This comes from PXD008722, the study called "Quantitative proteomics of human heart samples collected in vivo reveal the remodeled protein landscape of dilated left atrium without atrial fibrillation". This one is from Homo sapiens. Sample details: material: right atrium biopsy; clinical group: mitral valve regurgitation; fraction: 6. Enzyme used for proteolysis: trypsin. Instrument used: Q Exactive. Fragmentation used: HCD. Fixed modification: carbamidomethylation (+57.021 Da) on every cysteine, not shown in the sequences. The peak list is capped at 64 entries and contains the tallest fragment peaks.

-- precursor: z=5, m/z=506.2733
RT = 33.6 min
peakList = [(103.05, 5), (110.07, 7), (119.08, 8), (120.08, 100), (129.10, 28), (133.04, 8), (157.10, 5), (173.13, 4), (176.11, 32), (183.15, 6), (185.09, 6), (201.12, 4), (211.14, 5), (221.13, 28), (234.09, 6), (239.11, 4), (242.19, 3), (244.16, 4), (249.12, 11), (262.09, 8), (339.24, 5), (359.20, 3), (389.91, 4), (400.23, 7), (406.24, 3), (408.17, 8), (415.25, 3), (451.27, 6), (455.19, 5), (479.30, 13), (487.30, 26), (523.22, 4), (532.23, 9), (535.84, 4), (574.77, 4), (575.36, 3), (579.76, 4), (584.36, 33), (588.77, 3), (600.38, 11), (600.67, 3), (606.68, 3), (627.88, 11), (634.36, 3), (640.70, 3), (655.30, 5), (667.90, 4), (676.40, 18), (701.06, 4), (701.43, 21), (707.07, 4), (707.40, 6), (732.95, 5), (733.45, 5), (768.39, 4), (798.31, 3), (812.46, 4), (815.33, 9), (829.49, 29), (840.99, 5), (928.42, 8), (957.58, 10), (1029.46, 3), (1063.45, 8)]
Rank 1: FTCTVTHTDLPSPLKQTISRPK (almost certain)
Modified residues: only the fixed ones
Precursor error: +1.5 ppm
Bond coverage: 15 of 21
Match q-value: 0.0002
Observed mass: 2526.330 Da
Stretches of unproven order: F1-T2, T4-T6, T8-D9, S19-R20, P21-K22
Peak identities:
y2	244.16
y4	487.30
y5	600.38
y6	701.43
y7	829.49
y7^2	415.25
y8	957.58
y8^2	479.30
y9^2	535.84
y10^2	584.36
y10^3	389.91
y11^2	627.88
y12^2	676.40
y12^3	451.27
y13^2	732.95
y15^2	840.99
y16^3	606.68
y19^3	707.07
b2	249.12
b9	1063.45
b9^2	532.23
b10^2	588.77
y1-H2O	129.10
y7-NH3	812.46
y7-H2O^2	406.24
y10-H2O^2	575.36
b9-H2O^2	523.22
b10-H2O^2	579.76
a2	221.13
int PS-CO	157.10
int TV-CO	173.13
int LP-CO	183.15
int PS	185.09
int TV	201.12
int LP	211.14
int TC-CO	234.09
int TH	239.11
int LK	242.19
int TC	262.09
int PLK	339.24
int THTD	455.19
H immonium	110.07
F immonium	120.08
C(cam) immonium	133.04
y19^3 M+1	707.40
y13^2 M+1	733.45